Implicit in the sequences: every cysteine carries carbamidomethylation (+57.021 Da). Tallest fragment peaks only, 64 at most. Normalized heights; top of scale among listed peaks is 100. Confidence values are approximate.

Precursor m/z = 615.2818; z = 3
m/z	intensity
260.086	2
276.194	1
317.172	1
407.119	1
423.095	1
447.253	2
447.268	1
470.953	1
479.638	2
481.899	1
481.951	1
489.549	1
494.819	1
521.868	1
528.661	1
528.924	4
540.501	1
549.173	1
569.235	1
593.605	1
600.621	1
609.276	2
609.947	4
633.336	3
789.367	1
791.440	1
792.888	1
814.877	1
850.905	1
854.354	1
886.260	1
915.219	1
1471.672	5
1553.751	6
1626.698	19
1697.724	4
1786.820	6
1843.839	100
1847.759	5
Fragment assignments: nothing assigned
Sequence: unknown

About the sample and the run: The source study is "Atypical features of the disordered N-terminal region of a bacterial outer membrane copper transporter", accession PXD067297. Sample: Caulobacter vibrioides NA1000. Recorded for this sample: strain: NA1000; medium: PYE. Proteolytic enzyme: trypsin. The instrument used was timsTOF Pro.